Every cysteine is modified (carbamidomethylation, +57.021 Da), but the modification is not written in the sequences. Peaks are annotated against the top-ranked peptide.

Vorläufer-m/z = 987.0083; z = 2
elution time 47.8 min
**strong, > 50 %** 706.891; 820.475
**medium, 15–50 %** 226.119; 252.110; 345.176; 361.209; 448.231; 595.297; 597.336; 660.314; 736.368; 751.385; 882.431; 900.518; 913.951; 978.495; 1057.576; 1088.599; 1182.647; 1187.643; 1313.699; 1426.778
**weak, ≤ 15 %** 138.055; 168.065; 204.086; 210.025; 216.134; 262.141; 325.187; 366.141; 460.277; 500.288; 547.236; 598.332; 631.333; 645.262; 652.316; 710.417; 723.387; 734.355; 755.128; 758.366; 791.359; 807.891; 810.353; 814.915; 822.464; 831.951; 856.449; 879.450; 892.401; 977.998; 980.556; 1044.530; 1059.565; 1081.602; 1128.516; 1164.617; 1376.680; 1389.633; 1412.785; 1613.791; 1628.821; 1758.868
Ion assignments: 262.141 -> y_2, 361.209 -> y_3, 460.277 -> y_4, 597.336 -> y_5, 710.417 -> y_6, 980.556 -> y_9, 1081.602 -> y_10, 1182.647 -> y_11, 1313.699 -> y_12, 1426.778 -> y_13, 1628.821 -> y_15, 814.915 -> y_15++, 879.450 -> y_16++, 216.134 -> b_2, 345.176 -> b_3, 547.236 -> b_5, 660.314 -> b_6, 791.359 -> b_7, 892.401 -> b_8, 1376.680 -> b_13, 856.449 -> b_16++, 913.951 -> b_17++, 1164.617 -> y_11-H2O, 977.998 -> parent-H2O++, 978.495 -> parent-NH3++
Hits: {"SKESDIMTTNGVIHVVDK": "high"}
Modifications: none
Theoretical neutral mass: 1971.9935 Da
Share of listed intensity explained: 34%
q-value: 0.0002
Residues whose order the peaks leave open: S1-K2, S4-D5, N10-V12

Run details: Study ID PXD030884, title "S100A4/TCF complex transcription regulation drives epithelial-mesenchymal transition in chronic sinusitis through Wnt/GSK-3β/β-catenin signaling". Material from Homo sapiens was analysed. Tissue proteins digested in solution with trypsin after DTT reduction and iodoacetamide alkylation, C18 cleanup; EASY-nLC 1000 C18 nanoLC, 90 min gradient, Q Exactive Plus Orbitrap, data-dependent top-10 HCD, label-free MaxQuant quantification. Sample conditions: material: nasal mucosa tissue; clinical group: chronic rhinosinusitis. enzyme=trypsin. Note that fragmentation was by HCD.